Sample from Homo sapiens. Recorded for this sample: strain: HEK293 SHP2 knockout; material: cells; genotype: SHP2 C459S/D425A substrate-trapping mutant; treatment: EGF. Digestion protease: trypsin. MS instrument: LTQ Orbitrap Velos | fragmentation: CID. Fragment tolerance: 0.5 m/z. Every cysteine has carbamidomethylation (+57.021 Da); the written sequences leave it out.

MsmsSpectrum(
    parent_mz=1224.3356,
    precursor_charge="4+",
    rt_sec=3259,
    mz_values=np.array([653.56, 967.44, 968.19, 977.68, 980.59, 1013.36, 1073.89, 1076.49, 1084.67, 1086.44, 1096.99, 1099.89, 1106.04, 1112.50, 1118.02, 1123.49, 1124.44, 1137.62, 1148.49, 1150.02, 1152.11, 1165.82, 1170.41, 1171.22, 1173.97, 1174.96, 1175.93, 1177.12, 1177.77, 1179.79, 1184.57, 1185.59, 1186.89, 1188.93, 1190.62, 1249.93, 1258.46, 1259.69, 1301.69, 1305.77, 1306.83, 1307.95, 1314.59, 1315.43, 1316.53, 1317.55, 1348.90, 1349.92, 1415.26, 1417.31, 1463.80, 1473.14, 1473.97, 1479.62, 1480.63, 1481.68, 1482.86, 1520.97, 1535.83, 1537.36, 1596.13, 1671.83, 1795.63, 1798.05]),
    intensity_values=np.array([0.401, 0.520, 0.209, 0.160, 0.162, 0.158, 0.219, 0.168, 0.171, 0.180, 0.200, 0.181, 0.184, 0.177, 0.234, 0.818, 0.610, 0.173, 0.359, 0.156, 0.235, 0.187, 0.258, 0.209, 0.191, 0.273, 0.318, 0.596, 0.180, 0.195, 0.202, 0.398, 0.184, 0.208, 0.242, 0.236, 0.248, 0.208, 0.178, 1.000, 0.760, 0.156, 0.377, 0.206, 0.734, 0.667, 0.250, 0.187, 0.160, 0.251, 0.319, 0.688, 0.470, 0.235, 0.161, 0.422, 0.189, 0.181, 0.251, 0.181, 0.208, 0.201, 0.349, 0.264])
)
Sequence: unknown
Observed mass: 4893.313 Da